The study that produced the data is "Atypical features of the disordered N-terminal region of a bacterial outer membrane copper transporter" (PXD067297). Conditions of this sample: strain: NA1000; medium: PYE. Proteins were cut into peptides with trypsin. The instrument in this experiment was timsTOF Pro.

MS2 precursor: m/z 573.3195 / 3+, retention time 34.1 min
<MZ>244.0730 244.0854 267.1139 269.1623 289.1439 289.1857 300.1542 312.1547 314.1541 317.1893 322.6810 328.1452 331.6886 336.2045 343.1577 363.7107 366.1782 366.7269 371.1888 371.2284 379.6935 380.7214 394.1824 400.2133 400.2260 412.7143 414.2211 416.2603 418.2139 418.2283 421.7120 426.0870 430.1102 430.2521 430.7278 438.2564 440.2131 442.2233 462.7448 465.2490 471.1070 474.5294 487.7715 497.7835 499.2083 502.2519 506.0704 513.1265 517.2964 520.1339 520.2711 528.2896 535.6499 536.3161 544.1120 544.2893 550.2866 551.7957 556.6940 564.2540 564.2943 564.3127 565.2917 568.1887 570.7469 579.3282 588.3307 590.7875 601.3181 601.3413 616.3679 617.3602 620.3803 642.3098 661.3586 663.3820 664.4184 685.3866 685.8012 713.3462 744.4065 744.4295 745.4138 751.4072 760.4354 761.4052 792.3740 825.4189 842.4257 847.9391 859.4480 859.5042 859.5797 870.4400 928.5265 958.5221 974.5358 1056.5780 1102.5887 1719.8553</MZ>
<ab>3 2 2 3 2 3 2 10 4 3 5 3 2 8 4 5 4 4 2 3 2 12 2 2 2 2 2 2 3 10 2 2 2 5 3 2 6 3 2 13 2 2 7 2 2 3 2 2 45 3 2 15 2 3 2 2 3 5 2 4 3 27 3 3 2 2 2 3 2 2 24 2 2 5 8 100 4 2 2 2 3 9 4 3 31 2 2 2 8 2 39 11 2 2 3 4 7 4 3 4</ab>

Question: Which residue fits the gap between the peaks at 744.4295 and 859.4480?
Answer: That is a gap of 115.0185, so it matches aspartate (D) (residue mass 115.0269).

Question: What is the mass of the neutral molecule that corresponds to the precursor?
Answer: 1716.937 Da, the result of (m/z minus 1.00728) times 3.

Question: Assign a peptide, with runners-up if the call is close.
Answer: VVHEVVPVDQVVEAAK
Posterior probability: 0.99

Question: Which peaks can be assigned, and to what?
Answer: 289.1857 -> y3 | 300.1542 -> int(VEA) | 312.1547 -> int(PVD) | 336.2045 -> b3 | 363.7107 -> y7-H2O 2+ | 366.1782 -> int(VHE) | 380.7214 -> b7 2+ | 400.2133 -> y4-H2O | 418.2283 -> y4 | 421.7120 -> y8-NH3 2+ | 430.2521 -> b8 2+ | 440.2131 -> int(PVDQ) | 465.2490 -> b4 | 487.7715 -> b9 2+ | 517.2964 -> y5 | 528.2896 -> y10 2+ | 536.3161 -> a5 | 551.7957 -> b10 2+ | 564.3127 -> b5 | 601.3413 -> b11 2+ | 616.3679 -> y6 | 663.3820 -> b6 | 744.4295 -> y7 | 751.4072 -> y14-H2O 2+ | 760.4354 -> b7 | 842.4257 -> y8-NH3 | 859.4480 -> y8 | 859.5042 -> b8 | 958.5221 -> y9 | 974.5358 -> b9 | 1102.5887 -> b10